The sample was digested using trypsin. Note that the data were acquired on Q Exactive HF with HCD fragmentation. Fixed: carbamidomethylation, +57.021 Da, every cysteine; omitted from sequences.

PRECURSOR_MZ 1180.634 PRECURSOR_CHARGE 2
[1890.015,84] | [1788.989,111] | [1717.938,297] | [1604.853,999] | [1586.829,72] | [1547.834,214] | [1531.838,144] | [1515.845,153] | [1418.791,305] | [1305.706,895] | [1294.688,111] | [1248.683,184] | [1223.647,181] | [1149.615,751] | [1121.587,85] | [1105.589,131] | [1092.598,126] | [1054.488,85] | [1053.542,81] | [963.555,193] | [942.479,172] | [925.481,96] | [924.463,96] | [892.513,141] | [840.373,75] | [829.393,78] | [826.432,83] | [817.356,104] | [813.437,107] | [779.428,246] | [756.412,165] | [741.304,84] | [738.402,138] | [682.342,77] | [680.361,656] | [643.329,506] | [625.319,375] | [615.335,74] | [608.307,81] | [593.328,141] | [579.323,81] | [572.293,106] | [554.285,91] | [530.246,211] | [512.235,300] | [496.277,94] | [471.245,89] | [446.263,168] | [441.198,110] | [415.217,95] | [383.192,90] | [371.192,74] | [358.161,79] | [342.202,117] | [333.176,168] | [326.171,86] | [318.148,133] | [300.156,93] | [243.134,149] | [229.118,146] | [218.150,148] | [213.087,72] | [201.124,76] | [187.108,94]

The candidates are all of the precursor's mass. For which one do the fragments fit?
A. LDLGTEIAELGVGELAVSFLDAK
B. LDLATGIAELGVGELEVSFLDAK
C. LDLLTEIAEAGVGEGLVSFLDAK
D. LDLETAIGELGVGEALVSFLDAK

Choice D, LDLETAIGELGVGEALVSFLDAK.

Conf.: 99%
Ions assigned: 187.108 (internal VS), 201.124 (a2), 218.150 (y2), 229.118 (b2), 243.134 (internal LE), 300.156 (internal IGE), 333.176 (y3), 342.202 (b3), 358.161 (internal DLE), 371.192 (internal AIGE), 415.217 (internal LETA), 446.263 (y4), 471.245 (b4), 554.285 (b5-18), 572.293 (b5), 593.328 (y5), 615.335 (a6), 625.319 (b6-18), 643.329 (b6), 680.361 (y6), 738.402 (b7-18), 756.412 (b7), 779.428 (y7), 813.437 (b8), 892.513 (y8), 924.463 (b9-18), 942.479 (b9), 963.555 (y9), 1092.598 (y10), 1149.615 (y11), 1248.683 (y12), 1305.706 (y13), 1418.791 (y14), 1547.834 (y15), 1604.853 (y16), 1717.938 (y17), 1788.989 (y18), 1890.015 (y19)